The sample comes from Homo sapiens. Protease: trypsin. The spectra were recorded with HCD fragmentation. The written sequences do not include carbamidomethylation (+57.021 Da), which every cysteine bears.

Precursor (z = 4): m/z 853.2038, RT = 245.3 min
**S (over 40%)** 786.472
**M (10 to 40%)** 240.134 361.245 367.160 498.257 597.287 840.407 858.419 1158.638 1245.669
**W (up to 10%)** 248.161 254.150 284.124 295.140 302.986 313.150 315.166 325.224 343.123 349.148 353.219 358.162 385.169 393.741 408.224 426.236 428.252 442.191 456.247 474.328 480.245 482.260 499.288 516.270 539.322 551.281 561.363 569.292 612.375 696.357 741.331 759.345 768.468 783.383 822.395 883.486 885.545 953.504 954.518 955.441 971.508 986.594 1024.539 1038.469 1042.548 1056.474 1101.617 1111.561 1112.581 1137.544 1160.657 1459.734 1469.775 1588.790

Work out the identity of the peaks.
y2 at 248.161, y3 at 361.245, y4 at 474.328, y5 at 561.363, y7 at 786.472, y7^2+ at 393.741, y8 at 885.545, y9 at 986.594, y10 at 1101.617, y11 at 1158.638, y12 at 1245.669, y15 at 1588.790, b5 at 516.270, b8 at 759.345, b9 at 858.419, b10 at 971.508, b11 at 1042.548, b15 at 1469.775, y7-18 at 768.468, b3-18 at 284.124, b4-18 at 385.169, b5-18 at 498.257, b6-18 at 569.292, b8-18 at 741.331, b9-18 at 840.407, b10-18 at 953.504, b11-18 at 1024.539, b12-18 at 1111.561, internal-PAA at 240.134, internal-PQS-18 at 295.140, internal-PQS at 313.150, internal-SLN at 315.166, internal-LPAA at 353.219, internal-IED at 358.162, internal-TVPQ at 426.236, internal-SLNL at 428.252, internal-PAAIE at 482.260, internal-PQSIL at 539.322, internal-PAAIED at 597.287

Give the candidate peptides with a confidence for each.
EATTLAN[+0.9840]GVLASLNLPAAIEDVSGDTVPQSILTK (confidence 99%)

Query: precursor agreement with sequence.
The calculated m/z equals 853.2042; accordingly, the error equals -0.4 ppm.